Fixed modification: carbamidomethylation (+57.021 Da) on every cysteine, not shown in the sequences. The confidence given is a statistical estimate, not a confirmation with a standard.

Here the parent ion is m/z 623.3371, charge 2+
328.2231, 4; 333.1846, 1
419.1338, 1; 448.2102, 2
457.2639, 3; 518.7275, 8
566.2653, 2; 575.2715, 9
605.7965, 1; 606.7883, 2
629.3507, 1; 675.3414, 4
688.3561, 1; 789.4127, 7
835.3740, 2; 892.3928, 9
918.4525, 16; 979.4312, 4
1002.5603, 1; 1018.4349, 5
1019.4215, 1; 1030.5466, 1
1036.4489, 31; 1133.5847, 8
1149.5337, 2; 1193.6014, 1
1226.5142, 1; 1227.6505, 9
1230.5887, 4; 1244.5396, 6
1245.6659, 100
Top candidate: LK(hib)ETAENNLK
Reliability: 40%
Other possibilities: another sequence or form 60%
Precursor neutral mass: 1244.660 Da
Interpreted peaks: 688.36 -> y6+, 789.41 -> y7+, 918.45 -> y8+, 328.22 -> b2+, 457.26 -> b3+, 629.35 -> b5+, 1245.67 -> parent+

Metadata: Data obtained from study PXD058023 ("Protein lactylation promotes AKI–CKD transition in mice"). Taxon: Mus musculus. Experimental condition: material: kidney. Peptides were produced with trypsin as the protease. The peptides were measured on timsTOF Pro. The peak lists were processed by MaxQuant, which moves fragments of known charge to their 1+ m/z.